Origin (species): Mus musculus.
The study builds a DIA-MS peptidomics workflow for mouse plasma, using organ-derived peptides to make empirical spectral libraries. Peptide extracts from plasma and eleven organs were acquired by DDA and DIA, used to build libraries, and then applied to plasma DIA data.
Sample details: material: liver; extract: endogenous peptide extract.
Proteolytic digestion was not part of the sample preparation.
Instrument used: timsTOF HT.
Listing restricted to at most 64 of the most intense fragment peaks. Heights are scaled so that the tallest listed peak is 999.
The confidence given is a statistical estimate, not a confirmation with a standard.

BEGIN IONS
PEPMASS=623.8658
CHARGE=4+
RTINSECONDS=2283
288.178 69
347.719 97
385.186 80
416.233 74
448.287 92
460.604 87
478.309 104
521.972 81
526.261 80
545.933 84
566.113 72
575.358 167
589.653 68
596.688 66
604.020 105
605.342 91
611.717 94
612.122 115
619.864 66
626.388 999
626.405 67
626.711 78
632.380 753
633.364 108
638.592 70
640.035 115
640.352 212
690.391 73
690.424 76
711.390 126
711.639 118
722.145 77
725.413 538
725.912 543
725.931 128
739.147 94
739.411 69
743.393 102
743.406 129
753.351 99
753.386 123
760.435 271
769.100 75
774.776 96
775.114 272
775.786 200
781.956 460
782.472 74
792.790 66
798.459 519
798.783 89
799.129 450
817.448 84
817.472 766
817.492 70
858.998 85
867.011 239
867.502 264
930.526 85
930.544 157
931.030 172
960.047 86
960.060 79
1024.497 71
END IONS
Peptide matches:
1) VAALPRGSRVEIEAIAVQGPFIKA (probable)
Calculated monoisotopic mass: 2491.4275 Da | Mass error: +2.7 ppm | Explained intensity: 46% | Bonds covered: 10 of 23 | Protein match: 2-iminobutanoate/2-iminopropanoate deaminase (Rida, P52760) | Protein positions: 112-135 | Protein's organism: Mus musculus | Observed mass: 2491.434 Da | Order taken from the database: A3-V10, E11-A14, F21-A24
Labelled peaks:
y4	478.309
y5	575.358
y5^2	288.178
y6	632.380
y7	760.435
y9	930.544
y14^2	743.406
y22^3	774.776
y23^3	798.459
b14^2	725.413
b15^2	781.956
b16^2	817.472
b17^2	867.011
b18^2	931.030
b19^3	640.035
b14^2 13C	725.912